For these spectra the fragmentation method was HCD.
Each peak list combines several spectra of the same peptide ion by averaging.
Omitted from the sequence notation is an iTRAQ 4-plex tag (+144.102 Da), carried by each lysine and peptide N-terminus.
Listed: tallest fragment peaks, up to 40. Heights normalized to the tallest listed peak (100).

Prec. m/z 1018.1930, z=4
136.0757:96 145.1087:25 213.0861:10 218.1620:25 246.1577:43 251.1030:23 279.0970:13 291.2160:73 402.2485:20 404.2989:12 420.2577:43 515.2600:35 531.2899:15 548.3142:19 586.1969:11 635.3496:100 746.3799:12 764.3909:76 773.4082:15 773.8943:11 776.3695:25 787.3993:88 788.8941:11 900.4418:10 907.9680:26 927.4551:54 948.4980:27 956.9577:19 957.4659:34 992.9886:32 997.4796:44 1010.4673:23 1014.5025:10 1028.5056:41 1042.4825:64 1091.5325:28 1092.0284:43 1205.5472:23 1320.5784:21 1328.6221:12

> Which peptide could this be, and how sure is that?
TPGDFNYAYQKPENAAGS(+79.97)PDEEDYDYESQEK (0.99)

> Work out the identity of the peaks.
136.0757 [imm Y]; 145.1087 [whole tag]; 213.0861 [PD internal]; 218.1620 [a1+]; 246.1577 [b1+]; 251.1030 [DY-CO internal]; 279.0970 [DY internal]; 291.2160 [y1+]; 402.2485 [y2-H2O+]; 420.2577 [y2+]; 515.2600 [b4+]; 531.2899 [y3-NH3+]; 548.3142 [y3+]; 586.1969 [PDEED internal]; 635.3496 [y4+]; 746.3799 [y5-H2O+]; 764.3909 [y5+]; 776.3695 [b6+]; 787.3993 [b11++]; 900.4418 [b13++]; 927.4551 [y6+]; 957.4659 [b14++]; 992.9886 [b15++]; 1010.4673 [b8+]; 1028.5056 [b16++]; 1042.4825 [y7+]; 1091.5325 [b18-H3PO4++]; 1092.0284 [b18-H3PO4++ isotope]; 1205.5472 [y8+]; 1320.5784 [y9+]

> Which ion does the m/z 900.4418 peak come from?
Ion: b13++. m/z: 900.4418. Corresponds to the first 13 residues (TPGDFNYAYQKPE), charge 2+.